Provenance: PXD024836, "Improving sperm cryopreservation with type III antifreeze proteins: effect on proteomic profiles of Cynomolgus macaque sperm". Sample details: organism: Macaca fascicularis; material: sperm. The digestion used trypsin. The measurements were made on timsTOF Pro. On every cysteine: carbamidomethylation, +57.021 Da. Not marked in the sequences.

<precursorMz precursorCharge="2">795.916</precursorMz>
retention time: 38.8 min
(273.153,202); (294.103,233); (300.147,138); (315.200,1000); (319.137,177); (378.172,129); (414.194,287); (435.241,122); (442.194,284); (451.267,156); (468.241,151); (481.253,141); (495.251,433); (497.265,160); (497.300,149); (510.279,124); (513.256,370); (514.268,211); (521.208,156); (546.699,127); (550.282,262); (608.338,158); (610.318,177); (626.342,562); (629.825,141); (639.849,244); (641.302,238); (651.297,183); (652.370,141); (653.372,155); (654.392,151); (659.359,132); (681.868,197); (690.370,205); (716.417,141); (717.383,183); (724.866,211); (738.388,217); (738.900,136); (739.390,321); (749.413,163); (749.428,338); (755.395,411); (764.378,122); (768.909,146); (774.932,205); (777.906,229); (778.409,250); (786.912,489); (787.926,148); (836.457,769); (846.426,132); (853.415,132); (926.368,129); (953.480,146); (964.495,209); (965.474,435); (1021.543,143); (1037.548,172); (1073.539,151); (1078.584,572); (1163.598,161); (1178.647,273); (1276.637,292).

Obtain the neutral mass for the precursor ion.
Using (m/z − 1.00728) × 2, the mass is 1589.817 Da.

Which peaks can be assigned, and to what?
315.200 [y3], 414.194 [b4], 495.251 [b5-H2O], 497.300 [y5-H2O], 513.256 [b5], 608.338 [b6-H2O], 626.342 [b6], 629.825 [b12-H2O++], 639.849 [y12++], 652.370 [y6], 681.868 [y13-NH3++], 690.370 [y13++], 738.900 [y14++], 749.428 [y7], 755.395 [b7], 786.912 [precursor-H2O++], 836.457 [y8], 1078.584 [y10], 1276.637 [b12]

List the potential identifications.
1) NPTTVLESPHSLPAK: very strong

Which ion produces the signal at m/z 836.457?
The peak at m/z 836.457 is assigned to y8, which represents the last 8 residues (SPHSLPAK), charge 1+.

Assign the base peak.
Peak at m/z 315.200, assigned y3: the last 3 residues (PAK), charge 1+.